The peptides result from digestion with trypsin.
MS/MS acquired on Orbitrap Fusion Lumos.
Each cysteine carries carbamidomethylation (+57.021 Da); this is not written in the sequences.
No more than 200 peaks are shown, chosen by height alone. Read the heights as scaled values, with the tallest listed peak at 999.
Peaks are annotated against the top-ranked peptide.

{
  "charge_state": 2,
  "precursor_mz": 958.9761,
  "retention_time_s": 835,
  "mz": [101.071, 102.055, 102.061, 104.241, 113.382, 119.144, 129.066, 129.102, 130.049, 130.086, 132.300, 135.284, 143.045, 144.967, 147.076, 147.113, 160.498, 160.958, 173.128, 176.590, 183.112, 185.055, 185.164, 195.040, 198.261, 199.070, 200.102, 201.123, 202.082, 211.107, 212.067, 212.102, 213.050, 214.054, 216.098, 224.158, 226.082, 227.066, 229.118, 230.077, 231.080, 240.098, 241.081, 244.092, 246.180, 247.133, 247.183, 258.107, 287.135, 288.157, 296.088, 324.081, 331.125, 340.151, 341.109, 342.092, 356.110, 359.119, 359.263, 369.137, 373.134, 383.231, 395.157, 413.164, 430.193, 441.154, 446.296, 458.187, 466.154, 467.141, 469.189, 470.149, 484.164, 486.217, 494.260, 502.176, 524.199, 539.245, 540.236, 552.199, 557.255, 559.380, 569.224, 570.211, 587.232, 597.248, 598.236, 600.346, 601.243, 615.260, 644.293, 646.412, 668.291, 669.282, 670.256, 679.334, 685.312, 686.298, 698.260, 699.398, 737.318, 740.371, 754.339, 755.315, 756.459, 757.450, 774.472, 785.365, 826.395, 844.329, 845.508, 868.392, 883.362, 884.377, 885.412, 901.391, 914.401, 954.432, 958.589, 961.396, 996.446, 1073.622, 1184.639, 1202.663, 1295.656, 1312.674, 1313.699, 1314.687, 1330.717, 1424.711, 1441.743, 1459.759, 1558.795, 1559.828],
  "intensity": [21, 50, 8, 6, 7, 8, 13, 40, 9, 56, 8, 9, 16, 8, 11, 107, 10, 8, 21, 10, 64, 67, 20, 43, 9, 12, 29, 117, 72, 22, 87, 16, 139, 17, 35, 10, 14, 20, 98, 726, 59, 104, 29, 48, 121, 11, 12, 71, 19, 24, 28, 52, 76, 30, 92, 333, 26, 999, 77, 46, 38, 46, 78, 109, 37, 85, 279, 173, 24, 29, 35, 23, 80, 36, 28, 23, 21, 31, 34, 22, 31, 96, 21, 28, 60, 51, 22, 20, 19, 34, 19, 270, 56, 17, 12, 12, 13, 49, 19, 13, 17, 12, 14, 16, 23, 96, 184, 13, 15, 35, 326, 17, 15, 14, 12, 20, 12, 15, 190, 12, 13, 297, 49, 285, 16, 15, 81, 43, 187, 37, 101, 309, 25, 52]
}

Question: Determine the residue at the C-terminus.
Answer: Residue: lysine (K).

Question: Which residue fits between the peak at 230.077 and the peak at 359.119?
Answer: The gap comes to 129.042. The residue that fits is glutamate (E), residue mass 129.043.

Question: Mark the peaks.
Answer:
* 147.113 = y1
* 246.180 = y2
* 359.263 = y3
* 446.296 = y4
* 559.380 = y5
* 646.412 = y6
* 774.472 = y7
* 845.508 = y8
* 1073.622 = y10
* 1202.663 = y11
* 1330.717 = y12
* 1459.759 = y13
* 230.077 = b2
* 359.119 = b3
* 458.187 = b4
* 587.232 = b5
* 844.329 = b7
* 129.102 = y1-18
* 130.086 = y1-17
* 756.459 = y7-18
* 757.450 = y7-17
* 1184.639 = y11-18
* 1313.699 = y12-17
* 1441.743 = y13-18
* 212.067 = b2-18
* 213.050 = b2-17
* 341.109 = b3-18
* 342.092 = b3-17
* 569.224 = b5-18
* 698.260 = b6-17
* 202.082 = a2
* 331.125 = a3
* 430.193 = a4
* 173.128 = internal SL-28
* 183.112 = internal SL-18
* 200.102 = internal AQ
* 201.123 = internal SL
* 211.107 = internal EV-18
* 216.098 = internal QS
* 226.082 = internal NE-18
* 229.118 = internal EV
* 240.098 = internal EQ-18
* 244.092 = internal NE
* 258.107 = internal EQ
* 287.135 = internal AQS
* 288.157 = internal SLS
* 373.134 = internal QED
* 486.217 = internal EVEQ
* 502.176 = internal EQED
* 101.071 = imm Q
* 102.055 = imm E
* 214.054 = b2-17 isotope
* 231.080 = b2 isotope
* 247.183 = y2 isotope

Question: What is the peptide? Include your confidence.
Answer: DNEVEQEDLAQSLSLVK, probability 99%